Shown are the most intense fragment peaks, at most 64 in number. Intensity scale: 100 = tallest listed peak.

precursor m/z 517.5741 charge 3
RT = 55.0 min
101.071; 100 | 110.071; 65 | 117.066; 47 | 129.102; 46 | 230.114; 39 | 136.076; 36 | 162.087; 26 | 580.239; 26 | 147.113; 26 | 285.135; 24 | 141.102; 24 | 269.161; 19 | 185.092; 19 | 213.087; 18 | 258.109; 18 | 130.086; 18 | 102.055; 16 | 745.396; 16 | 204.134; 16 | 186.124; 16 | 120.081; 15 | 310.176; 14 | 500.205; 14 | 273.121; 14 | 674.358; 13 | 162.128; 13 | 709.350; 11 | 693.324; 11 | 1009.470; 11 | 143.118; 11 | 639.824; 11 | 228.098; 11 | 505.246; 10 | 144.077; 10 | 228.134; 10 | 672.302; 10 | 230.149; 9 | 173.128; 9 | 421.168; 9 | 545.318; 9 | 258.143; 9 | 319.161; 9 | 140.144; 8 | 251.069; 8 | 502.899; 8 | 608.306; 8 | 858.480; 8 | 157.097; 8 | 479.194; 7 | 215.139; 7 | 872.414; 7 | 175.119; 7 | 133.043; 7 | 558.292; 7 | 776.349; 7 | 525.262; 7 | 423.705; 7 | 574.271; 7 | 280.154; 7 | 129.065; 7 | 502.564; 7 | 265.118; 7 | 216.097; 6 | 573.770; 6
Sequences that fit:
- (+57.02)-AEFHHSIM(+15.99)SQYK 0.65
- AE(+57.02)FHHSIM(+15.99)SQYK 0.15
Localization is not certain.
From protein: Desmoglein-1 (DSG1, Q02413)
Protein positions: 355-366
Protein's organism: Homo sapiens
Neutral mass: 1549.700 Da
Interpreted peaks (best match): a(1) at 101.071, imm(H) at 110.071, y(1)-H2O at 129.102, a(2) at 230.114, imm(Y) at 136.076, y(1) at 147.113, b(2) at 258.109, y(1)-NH3 at 130.086, imm(E) at 102.055, imm(F) at 120.081, y(2) at 310.176, y(8) at 1009.470, y(8)^2 at 505.246, y(5) at 672.302, y(5)-CH4SO at 608.306, y(7) at 872.414, y(4) at 525.262, y(9)^2 iso1 at 574.271, b(1) at 129.065, y(9)^2 at 573.770

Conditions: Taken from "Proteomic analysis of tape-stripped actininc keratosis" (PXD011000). Species of origin: Homo sapiens. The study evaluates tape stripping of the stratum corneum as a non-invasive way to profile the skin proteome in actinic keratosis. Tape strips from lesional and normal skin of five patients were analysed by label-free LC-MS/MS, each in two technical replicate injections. The sample: material: skin stratum corneum (tape strip); clinical group: actinic keratosis lesion. Protein digestion was performed with trypsin. Spectra from Q Exactive, fragmentation method HCD.